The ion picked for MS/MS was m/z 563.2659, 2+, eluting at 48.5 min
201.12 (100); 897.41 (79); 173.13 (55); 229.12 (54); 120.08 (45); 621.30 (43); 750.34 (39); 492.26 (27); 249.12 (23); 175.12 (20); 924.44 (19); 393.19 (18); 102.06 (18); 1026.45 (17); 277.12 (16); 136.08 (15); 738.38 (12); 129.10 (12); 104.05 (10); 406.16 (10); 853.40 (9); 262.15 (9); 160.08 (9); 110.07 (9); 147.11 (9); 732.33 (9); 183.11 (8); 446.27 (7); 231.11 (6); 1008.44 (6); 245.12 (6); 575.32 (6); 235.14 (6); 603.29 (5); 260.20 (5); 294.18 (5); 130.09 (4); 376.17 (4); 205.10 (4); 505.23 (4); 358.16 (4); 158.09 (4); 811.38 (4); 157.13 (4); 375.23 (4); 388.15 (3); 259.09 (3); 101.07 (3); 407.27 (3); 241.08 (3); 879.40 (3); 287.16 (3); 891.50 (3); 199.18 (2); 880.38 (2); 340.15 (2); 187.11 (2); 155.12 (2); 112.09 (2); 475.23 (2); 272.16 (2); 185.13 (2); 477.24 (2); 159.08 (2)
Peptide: VEFEEVMSR (almost certain)
Monoisotopic mass: 1124.5172 Da; Intensity explained: 72%
Labelled peaks: [(102.06, "imm E"), (104.05, "imm M"), (112.09, "imm R-NH3"), (120.08, "imm F"), (158.09, "y1-NH3"), (175.12, "y1"), (201.12, "a2"), (229.12, "b2"), (231.11, "VM internal"), (241.08, "EE-H2O internal"), (245.12, "y2-NH3"), (249.12, "EF-CO internal"), (259.09, "EE internal"), (262.15, "y2"), (277.12, "EF internal"), (340.15, "EEV-H2O internal"), (358.16, "EEV internal"), (376.17, "y3-NH3"), (388.15, "EFE-H2O internal"), (393.19, "y3"), (406.16, "EFE internal"), (475.23, "y4-NH3"), (477.24, "a4"), (492.26, "y4"), (505.23, "b4"), (603.29, "y5-H2O"), (621.30, "y5"), (732.33, "y6-H2O"), (750.34, "y6"), (879.40, "y7-H2O"), (880.38, "y7-NH3"), (897.41, "y7"), (1008.44, "y8-H2O"), (1026.45, "y8")]

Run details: Sample species: Drosophila melanogaster. The proteins were cleaved with trypsin. Recorded with HCD fragmentation (instrument: Q Exactive).